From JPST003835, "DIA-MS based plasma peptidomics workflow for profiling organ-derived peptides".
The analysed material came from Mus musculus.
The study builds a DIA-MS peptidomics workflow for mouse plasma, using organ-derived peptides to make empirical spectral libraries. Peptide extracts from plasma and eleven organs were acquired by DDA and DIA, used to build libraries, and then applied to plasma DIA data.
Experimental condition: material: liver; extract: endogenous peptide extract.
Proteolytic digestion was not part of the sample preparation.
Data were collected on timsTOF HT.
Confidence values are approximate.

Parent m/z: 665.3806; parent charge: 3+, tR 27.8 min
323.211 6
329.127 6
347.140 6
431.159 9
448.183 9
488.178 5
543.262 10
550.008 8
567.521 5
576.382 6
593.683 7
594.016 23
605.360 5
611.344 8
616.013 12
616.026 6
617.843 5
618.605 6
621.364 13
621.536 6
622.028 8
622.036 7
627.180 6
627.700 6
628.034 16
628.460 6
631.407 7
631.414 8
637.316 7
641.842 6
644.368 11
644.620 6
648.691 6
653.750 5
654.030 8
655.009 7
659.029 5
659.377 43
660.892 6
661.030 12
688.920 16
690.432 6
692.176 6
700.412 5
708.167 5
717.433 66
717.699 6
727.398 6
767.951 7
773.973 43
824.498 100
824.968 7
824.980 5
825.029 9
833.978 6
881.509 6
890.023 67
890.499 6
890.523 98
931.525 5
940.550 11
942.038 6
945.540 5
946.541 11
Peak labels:
329.127,b3-H2O
347.140,b3
431.159,b4-NH3
448.183,b4
543.262,b5-H2O
593.683,y15^3
631.407,y10^2
659.377,precursor-H2O^3
688.920,y11^2
717.433,y12^2
773.973,y13^2
824.498,y14^2
881.509,y15-NH3^2
890.023,y15^2
890.523,y15^2 isotope
931.525,y16-H2O^2
940.550,y16^2
Assignment: NTMTLGDIVYKRVSKRI
Match probability: 0.90
Alternative assignments: none
Modifications: none | Precursor error: +2.9 ppm | Share of listed intensity explained: 60% | Bonds covered: 7 of 16 | Protein: Fatty acid-binding protein, liver (Fabp1, P12710) | Location: 111-127 | Species: Mus musculus